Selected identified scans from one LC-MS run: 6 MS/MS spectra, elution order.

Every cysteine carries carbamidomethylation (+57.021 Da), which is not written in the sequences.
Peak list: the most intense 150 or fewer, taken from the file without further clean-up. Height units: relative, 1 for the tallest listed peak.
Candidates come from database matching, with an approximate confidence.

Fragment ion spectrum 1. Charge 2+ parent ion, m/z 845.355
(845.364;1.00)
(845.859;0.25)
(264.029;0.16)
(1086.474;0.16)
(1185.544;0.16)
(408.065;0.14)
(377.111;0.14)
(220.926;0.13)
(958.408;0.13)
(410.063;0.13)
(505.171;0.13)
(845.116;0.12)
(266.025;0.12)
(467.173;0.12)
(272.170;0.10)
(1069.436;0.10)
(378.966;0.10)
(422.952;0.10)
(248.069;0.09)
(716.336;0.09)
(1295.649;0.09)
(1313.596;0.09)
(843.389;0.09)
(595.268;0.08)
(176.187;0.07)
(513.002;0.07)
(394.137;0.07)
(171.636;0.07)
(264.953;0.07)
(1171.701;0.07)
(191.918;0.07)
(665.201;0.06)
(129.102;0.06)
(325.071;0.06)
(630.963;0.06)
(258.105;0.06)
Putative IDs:
* CSEQVQDFTKCCK, 99%
Cleavages seen: 8 of 12
Neutral mass: 1688.695 Da
Order not shown by the fragments: C1-S2, F8-T9, C11-K13
Assigned peaks: 467.173 [y3]; 595.268 [y4]; 843.389 [y6]; 958.408 [y7]; 1086.474 [y8]; 1185.544 [y9]; 1313.596 [y10]; 248.069 [b2]; 377.111 [b3]; 505.171 [b4]; 129.102 [y1-H2O]; 1069.436 [y8-NH3]

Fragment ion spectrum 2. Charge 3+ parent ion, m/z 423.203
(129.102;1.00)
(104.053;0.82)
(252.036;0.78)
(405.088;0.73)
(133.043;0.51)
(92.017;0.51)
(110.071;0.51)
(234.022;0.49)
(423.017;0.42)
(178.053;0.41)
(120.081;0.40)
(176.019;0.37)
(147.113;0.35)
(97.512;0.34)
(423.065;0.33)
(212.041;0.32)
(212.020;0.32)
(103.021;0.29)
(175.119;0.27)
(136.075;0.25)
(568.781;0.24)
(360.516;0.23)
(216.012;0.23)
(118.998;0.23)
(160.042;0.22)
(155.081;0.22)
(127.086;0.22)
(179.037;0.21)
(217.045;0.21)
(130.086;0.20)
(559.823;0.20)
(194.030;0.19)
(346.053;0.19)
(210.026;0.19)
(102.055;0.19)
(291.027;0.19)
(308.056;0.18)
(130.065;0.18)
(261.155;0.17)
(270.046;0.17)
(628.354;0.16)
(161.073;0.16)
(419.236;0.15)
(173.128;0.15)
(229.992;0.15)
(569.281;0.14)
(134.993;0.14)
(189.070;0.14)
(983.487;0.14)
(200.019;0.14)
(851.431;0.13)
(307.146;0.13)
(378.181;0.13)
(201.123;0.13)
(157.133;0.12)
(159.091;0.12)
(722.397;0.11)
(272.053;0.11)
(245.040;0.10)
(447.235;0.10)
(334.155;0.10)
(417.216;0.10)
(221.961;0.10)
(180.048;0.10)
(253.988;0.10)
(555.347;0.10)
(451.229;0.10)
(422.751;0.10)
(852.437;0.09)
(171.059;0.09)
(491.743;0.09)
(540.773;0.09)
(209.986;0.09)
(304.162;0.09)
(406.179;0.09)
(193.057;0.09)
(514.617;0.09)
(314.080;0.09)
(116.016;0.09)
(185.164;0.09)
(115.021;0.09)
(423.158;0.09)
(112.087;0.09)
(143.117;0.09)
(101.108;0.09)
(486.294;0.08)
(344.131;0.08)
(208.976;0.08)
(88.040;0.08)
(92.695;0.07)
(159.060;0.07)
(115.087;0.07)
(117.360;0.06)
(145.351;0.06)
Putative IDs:
* MGPMEKFWNK, 99%
Cleavages seen: 7 of 9
Neutral mass: 1266.587 Da
Order not shown by the fragments: M4-E5, K6-F7
Assigned peaks: 147.113 [y1]; 261.155 [y2]; 447.235 [y3]; 722.397 [y5]; 491.743 [y7^2+]; 360.516 [y8^3+]; 568.781 [y9^2+]; 189.070 [b2]; 129.102 [y1-H2O]; 130.086 [y1-NH3]; 417.216 [y6-H2O^2+]; 171.059 [b2-H2O]; 161.073 [a2]; 101.108 [imm(K)]; 102.055 [imm(E)]; 104.053 [imm(M)]; 120.081 [imm(F)]; 159.091 [imm(W)]; 569.281 [y9^2+ M+1]

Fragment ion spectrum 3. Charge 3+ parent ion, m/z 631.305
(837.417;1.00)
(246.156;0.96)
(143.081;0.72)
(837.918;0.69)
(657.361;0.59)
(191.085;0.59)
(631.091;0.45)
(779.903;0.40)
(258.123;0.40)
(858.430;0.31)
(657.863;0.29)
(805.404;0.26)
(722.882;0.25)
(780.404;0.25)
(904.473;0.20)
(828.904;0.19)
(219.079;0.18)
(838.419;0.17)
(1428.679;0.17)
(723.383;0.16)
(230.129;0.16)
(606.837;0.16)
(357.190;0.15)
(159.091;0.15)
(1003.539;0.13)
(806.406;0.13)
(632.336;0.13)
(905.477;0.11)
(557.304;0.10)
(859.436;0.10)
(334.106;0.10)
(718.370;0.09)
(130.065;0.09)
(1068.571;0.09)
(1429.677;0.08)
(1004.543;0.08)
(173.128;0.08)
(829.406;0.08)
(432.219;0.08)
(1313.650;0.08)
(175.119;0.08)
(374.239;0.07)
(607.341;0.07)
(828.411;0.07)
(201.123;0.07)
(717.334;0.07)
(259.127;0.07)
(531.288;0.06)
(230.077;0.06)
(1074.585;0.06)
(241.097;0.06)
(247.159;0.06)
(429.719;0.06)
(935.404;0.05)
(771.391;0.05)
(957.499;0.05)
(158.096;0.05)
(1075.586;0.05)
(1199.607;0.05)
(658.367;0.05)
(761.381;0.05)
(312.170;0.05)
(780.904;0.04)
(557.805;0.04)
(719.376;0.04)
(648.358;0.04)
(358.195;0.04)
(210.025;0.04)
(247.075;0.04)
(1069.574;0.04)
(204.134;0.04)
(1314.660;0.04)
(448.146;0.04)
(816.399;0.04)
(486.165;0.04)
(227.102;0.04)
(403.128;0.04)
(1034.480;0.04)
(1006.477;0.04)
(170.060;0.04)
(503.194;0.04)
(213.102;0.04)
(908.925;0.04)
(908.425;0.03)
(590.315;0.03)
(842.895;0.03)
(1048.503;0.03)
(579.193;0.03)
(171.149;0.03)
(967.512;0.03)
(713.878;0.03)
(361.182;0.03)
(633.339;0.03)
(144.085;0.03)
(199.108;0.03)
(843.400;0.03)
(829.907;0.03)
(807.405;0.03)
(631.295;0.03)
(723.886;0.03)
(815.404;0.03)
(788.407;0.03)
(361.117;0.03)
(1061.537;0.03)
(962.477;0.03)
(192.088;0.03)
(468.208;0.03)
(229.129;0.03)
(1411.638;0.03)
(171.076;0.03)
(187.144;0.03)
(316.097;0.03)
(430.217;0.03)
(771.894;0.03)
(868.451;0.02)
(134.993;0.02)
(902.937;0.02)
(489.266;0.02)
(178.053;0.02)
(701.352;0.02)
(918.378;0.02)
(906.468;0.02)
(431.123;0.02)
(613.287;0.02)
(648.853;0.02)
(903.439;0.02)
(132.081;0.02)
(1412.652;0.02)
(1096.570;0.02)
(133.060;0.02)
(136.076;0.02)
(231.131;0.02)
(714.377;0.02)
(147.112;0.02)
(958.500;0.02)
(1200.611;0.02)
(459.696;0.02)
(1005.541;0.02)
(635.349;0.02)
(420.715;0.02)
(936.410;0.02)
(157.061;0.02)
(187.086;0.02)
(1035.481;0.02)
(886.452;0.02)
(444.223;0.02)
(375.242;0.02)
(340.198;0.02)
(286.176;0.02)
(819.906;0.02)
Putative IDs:
* SMDNMTVRVPETVADAR, 99%
Cleavages seen: 15 of 16
Neutral mass: 1890.893 Da
Order not shown by the fragments: E11-T12
Assigned peaks: 175.119 [y1]; 246.156 [y2]; 361.182 [y3]; 432.219 [y4]; 531.288 [y5]; 761.381 [y7]; 858.430 [y8]; 429.719 [y8^2+]; 957.499 [y9]; 557.304 [y10^2+]; 606.837 [y11^2+]; 657.361 [y12^2+]; 722.882 [y13^2+]; 779.903 [y14^2+]; 837.417 [y15^2+]; 902.937 [y16^2+]; 219.079 [b2]; 334.106 [b3]; 448.146 [b4]; 579.193 [b5]; 935.404 [b8]; 468.208 [b8^2+]; 1034.480 [b9]; 229.129 [y2-NH3]; 420.715 [y8-H2O^2+]; 1096.570 [y10-NH3]; 648.358 [y12-H2O^2+]; 713.878 [y13-H2O^2+]; 771.391 [y14-NH3^2+]; 828.411 [y15-H2O^2+]; 828.904 [y15-NH3^2+]; 316.097 [b3-H2O]; 431.123 [b4-NH3]; 918.378 [b8-NH3]; 459.696 [b8-NH3^2+]; 191.085 [a2]; 1006.477 [a9]; 173.128 [internal TV-CO]; 199.108 [internal PE-CO]; 201.123 [internal TV]; 227.102 [internal PE]; 230.077 [internal DN]; 247.075 [internal MD]; 361.117 [internal MDN]; 192.088 [a2 M+1]; 247.159 [y2 M+1]; 430.217 [y8^2+ M+1]; 557.805 [y10^2+ M+1]; 607.341 [y11^2+ M+1]; 657.863 [y12^2+ M+1]; 658.367 [y12^2+ M+2]; 714.377 [y13-H2O^2+ M+1]; 723.383 [y13^2+ M+1]; 723.886 [y13^2+ M+2]; 771.894 [y14-NH3^2+ M+1]; 780.404 [y14^2+ M+1]; 780.904 [y14^2+ M+2]; 829.406 [y15-NH3^2+ M+1]; 829.907 [y15-NH3^2+ M+2]; 837.918 [y15^2+ M+1]; 838.419 [y15^2+ M+2]; 859.436 [y8 M+1]; 903.439 [y16^2+ M+1]; 936.410 [b8 M+1]; 958.500 [y9 M+1]; 1035.481 [b9 M+1]

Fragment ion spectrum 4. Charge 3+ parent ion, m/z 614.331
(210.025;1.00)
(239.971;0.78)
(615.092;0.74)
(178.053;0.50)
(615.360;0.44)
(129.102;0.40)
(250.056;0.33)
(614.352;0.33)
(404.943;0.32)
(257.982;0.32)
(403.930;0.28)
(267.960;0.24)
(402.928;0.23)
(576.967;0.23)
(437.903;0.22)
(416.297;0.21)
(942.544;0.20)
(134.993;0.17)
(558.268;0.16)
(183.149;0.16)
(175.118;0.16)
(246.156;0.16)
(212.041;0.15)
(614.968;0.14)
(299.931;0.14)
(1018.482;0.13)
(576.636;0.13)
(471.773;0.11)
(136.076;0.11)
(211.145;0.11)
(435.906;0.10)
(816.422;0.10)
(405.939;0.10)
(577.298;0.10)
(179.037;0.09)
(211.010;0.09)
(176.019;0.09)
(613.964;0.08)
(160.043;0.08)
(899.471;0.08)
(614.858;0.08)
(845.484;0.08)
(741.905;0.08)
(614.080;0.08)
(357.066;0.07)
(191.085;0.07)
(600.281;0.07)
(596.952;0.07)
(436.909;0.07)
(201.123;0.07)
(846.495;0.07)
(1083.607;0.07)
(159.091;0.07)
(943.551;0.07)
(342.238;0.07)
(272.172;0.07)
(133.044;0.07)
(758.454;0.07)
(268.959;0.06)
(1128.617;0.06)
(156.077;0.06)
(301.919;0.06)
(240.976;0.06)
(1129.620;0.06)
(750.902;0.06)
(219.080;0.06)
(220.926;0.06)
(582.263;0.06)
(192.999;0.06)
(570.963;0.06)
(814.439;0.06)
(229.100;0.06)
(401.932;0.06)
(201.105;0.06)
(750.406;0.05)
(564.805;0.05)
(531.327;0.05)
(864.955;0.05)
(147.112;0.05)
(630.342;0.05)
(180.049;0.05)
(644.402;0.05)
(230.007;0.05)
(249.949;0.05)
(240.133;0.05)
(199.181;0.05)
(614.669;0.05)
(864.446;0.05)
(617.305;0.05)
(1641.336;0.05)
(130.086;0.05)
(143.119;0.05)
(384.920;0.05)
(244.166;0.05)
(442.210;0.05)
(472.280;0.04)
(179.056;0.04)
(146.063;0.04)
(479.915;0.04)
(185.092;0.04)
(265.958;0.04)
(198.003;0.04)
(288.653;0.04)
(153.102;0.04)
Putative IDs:
* LPMNKEWPSNLDLRK, 90%
Cleavages seen: 11 of 14
Neutral mass: 1839.971 Da
Order not shown by the fragments: N4-E6, L13-R14
Assigned peaks: 147.112 [y1]; 416.297 [y3]; 531.327 [y4]; 644.402 [y5]; 758.454 [y6]; 845.484 [y7]; 942.544 [y8]; 471.773 [y8^2+]; 1128.617 [y9]; 564.805 [y9^2+]; 750.406 [y12^2+]; 864.446 [y14^2+]; 576.636 [y14^3+]; 211.145 [b2]; 129.102 [y1-H2O]; 130.086 [y1-NH3]; 183.149 [a2]; 159.091 [imm(W)]; 576.967 [y14^3+ M+1]; 577.298 [y14^3+ M+2]; 750.902 [y12^2+ M+1]; 846.495 [y7 M+1]; 864.955 [y14^2+ M+1]; 943.551 [y8 M+1]; 1129.620 [y9 M+1]

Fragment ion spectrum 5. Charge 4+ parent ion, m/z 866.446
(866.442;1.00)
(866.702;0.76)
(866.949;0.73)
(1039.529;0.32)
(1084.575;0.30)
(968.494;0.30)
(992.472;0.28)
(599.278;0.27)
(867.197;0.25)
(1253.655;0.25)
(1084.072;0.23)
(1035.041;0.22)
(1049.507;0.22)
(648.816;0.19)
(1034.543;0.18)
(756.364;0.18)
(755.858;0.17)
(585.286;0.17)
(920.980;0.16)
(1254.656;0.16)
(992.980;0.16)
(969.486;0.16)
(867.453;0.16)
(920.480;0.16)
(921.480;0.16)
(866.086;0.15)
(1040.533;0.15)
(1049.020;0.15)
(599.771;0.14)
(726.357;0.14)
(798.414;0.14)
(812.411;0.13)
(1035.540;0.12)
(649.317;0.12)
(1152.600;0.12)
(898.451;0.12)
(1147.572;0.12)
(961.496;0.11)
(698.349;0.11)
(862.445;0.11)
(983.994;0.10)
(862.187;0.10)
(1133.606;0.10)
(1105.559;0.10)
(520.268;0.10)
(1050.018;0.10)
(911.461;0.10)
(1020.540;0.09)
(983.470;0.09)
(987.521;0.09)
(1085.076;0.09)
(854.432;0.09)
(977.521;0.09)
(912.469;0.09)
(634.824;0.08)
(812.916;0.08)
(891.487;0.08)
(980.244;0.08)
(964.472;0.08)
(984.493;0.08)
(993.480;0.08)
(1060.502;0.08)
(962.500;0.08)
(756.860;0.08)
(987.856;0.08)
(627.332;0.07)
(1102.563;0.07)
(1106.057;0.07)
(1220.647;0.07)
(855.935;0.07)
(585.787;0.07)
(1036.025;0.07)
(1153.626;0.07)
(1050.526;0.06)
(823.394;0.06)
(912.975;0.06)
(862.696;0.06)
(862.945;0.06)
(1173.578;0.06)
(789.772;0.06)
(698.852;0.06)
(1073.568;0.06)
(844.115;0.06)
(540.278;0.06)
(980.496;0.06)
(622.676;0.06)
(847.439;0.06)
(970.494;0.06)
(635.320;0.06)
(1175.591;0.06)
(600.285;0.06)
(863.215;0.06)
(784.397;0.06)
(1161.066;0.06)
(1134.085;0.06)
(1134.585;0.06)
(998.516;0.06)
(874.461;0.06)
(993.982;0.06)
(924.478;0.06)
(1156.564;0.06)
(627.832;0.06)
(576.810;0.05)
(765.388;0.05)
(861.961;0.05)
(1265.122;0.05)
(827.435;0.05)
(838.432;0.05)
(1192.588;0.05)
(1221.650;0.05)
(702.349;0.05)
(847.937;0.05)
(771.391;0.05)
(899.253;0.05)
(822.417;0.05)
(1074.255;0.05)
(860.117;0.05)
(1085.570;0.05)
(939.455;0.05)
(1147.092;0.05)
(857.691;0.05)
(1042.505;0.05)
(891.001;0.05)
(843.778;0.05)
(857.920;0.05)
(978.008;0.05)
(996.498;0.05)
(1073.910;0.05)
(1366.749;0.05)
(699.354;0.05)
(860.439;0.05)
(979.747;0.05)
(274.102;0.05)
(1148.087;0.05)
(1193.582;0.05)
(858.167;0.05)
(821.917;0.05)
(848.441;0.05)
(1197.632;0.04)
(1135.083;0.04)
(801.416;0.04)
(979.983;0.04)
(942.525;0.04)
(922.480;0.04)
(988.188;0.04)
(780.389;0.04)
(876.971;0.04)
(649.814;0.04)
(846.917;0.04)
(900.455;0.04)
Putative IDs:
* SADTQSISRNHVVDISESGLITIAGGKWTTYR, 99%
Cleavages seen: 18 of 31
Neutral mass: 3461.755 Da
Order not shown by the fragments: S1-D3, T4-Q5, S6-N10, E17-G19, G26-K27, T29-R32
Assigned peaks: 540.278 [y4]; 726.357 [y5]; 911.461 [y7]; 968.494 [y8]; 1039.529 [y9]; 520.268 [y9^2+]; 1152.600 [y10]; 576.810 [y10^2+]; 1253.655 [y11]; 627.332 [y11^2+]; 1366.749 [y12]; 876.971 [y16^2+]; 920.480 [y17^2+]; 1034.543 [y19^2+]; 1084.072 [y20^2+]; 1133.606 [y21^2+]; 987.521 [y27^3+]; 274.102 [b3]; 1060.502 [b10]; 599.278 [b11^2+]; 648.816 [b12^2+]; 698.349 [b13^2+]; 755.858 [b14^2+]; 812.411 [b15^2+]; 855.935 [b16^2+]; 992.472 [b19^2+]; 1049.020 [b20^2+]; 1105.559 [b21^2+]; 1042.505 [b10-H2O]; 846.917 [b16-H2O^2+]; 983.470 [b19-H2O^2+]; 1147.092 [b22-H2O^2+]; 1147.572 [b22-NH3^2+]; 862.187 [p-NH3^4+]; 866.442 [p^4+]; 627.832 [y11^2+ M+1]; 649.317 [b12^2+ M+1]; 649.814 [b12^2+ M+2]; 698.852 [b13^2+ M+1]; 699.354 [b13^2+ M+2]; 756.364 [b14^2+ M+1]; 756.860 [b14^2+ M+2]; 812.916 [b15^2+ M+1]; 862.445 [p-NH3^4+ M+1]; 862.696 [p-NH3^4+ M+2]; 862.945 [p-NH3^4+ M+3]; 912.469 [y7 M+1]; 920.980 [y17^2+ M+1]; 921.480 [y17^2+ M+2]; 987.856 [y27^3+ M+1]; 988.188 [y27^3+ M+2]; 992.980 [b19^2+ M+1]; 993.480 [b19^2+ M+2]; 993.982 [b19^2+ M+3]; 1035.041 [y19^2+ M+1]; 1035.540 [y19^2+ M+2]; 1040.533 [y9 M+1]; 1084.575 [y20^2+ M+1]; 1085.076 [y20^2+ M+2]; 1085.570 [y20^2+ M+3]; 1106.057 [b21^2+ M+1]; 1254.656 [y11 M+1]

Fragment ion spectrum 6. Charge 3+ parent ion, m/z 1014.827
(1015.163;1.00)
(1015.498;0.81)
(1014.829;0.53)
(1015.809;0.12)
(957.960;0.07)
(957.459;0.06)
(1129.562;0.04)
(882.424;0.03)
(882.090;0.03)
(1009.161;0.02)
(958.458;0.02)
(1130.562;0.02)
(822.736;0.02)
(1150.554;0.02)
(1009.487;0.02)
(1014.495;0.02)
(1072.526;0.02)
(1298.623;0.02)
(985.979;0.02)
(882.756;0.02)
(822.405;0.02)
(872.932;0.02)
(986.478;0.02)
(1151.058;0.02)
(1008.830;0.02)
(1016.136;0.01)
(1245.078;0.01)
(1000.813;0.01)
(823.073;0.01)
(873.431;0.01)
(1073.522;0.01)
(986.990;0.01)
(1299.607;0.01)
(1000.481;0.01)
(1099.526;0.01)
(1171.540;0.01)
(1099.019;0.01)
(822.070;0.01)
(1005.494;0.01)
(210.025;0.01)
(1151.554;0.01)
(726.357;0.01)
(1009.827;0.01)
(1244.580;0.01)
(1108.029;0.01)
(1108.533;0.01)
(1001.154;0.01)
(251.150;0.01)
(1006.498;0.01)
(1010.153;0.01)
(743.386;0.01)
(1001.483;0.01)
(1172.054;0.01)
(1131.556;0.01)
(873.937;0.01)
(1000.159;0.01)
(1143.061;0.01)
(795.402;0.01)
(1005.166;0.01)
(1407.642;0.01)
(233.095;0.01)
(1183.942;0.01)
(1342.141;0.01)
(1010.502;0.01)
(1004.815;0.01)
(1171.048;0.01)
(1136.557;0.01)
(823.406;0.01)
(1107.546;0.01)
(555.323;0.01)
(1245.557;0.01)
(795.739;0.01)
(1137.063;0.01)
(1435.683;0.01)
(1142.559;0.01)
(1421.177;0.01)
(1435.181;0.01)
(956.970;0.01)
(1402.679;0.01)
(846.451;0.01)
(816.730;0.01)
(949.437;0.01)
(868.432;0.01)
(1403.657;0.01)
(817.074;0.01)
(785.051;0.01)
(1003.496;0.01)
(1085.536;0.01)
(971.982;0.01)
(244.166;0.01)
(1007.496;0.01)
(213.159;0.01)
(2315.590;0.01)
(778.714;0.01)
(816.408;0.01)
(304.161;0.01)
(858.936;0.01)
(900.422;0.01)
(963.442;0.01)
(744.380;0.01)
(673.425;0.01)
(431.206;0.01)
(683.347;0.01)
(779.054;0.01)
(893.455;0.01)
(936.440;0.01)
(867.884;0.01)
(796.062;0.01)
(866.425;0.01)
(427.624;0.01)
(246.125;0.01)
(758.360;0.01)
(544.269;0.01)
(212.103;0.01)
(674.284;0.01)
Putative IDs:
* VLADRFGSPADSWWRPEPTMPPTSWR, 90%
Cleavages seen: 9 of 25
Neutral mass: 3041.459 Da
Order not shown by the fragments: V1-L2, A3-R5, G7-S8, P9-D11, S12-W13, W14-R15, P16-E17, P18-M20, P21-R26
Assigned peaks: 743.386 [y6]; 1072.526 [y9]; 1298.623 [y11]; 957.459 [y15^2+]; 1099.019 [y18^2+]; 1171.048 [y20^2+]; 1244.580 [y21^2+]; 213.159 [b2]; 555.323 [b5]; 846.451 [b8]; 1129.562 [b11]; 1402.679 [b13]; 872.932 [b15^2+]; 985.979 [b17^2+]; 1150.554 [b20^2+]; 431.206 [y3-NH3]; 726.357 [y6-NH3]; 1008.830 [p-H2O^3+]; 1014.829 [p^3+]; 233.095 [internal TM]; 873.431 [b15^2+ M+1]; 873.937 [b15^2+ M+2]; 957.960 [y15^2+ M+1]; 958.458 [y15^2+ M+2]; 986.478 [b17^2+ M+1]; 1009.161 [p-H2O^3+ M+1]; 1009.487 [p-H2O^3+ M+2]; 1009.827 [p-H2O^3+ M+3]; 1015.163 [p^3+ M+1]; 1015.498 [p^3+ M+2]; 1073.522 [y9 M+1]; 1099.526 [y18^2+ M+1]; 1130.562 [b11 M+1]; 1151.058 [b20^2+ M+1]; 1151.554 [b20^2+ M+2]; 1171.540 [y20^2+ M+1]; 1245.078 [y21^2+ M+1]

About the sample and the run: The study covers Homo sapiens and Mus musculus. Digestion enzyme: trypsin. These spectra were measured on Q Exactive.